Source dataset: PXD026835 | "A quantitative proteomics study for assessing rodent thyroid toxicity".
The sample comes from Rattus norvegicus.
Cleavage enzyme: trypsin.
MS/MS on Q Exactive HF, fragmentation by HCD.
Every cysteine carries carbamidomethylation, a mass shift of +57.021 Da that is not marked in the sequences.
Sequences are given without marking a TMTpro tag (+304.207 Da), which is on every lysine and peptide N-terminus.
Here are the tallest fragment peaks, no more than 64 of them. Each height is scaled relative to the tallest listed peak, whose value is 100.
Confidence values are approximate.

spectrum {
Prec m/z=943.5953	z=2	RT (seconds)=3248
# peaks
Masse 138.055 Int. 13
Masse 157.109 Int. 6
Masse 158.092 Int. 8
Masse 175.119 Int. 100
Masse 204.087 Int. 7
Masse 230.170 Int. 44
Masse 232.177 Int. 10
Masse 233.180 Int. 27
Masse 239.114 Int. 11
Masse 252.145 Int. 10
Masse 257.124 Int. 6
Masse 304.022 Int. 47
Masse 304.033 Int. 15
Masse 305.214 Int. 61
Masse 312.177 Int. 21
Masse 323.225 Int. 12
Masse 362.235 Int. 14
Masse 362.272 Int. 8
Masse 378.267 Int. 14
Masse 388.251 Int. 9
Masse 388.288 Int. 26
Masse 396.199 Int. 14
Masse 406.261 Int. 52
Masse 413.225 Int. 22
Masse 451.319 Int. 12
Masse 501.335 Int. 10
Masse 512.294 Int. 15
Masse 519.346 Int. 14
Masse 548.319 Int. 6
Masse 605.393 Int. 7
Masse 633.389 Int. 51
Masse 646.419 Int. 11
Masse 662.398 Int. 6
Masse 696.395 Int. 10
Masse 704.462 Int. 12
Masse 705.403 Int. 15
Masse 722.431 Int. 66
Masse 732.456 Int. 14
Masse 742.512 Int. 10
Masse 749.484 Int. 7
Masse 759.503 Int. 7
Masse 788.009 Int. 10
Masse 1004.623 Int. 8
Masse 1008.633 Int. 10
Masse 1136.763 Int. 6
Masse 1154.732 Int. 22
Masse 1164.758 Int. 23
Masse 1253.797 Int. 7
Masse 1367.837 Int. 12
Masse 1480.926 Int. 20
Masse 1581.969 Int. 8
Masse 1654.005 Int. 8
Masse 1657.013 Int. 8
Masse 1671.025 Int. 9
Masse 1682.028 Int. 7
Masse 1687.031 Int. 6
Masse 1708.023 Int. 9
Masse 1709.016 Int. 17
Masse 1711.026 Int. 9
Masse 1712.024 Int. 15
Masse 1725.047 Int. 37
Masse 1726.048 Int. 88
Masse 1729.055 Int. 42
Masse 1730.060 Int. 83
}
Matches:
* TLNVKPLVTHR [0.99]
Molecular formula: C73[13C]14H150N20[15N]4O21
Mass error: +0.1 ppm
Cleavages seen: 9 of 10
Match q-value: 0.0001
Protein's organism: Rattus norvegicus
Stretches of unproven order: P6-L7
Marked peaks: 157.109 [y1-H2O], 158.092 [y1-NH3], 175.119 [y1], 305.214 [whole tag], 312.177 [y2], 378.267 [a1], 396.199 [y3-NH3], 406.261 [b1], 413.225 [y3], 501.335 [b2-H2O], 512.294 [y4], 519.346 [b2], 548.319 [int. PLVTH], 605.393 [a3], 633.389 [b3], 646.419 [int. NVK], 704.462 [a4], 705.403 [y6-NH3], 722.431 [y6], 732.456 [b4], 742.512 [int. VKPL], 759.503 [int. LNVK], 788.009 [b9^2], 1136.763 [a5], 1154.732 [y7], 1164.758 [b5], 1253.797 [y8], 1367.837 [y9], 1480.926 [y10]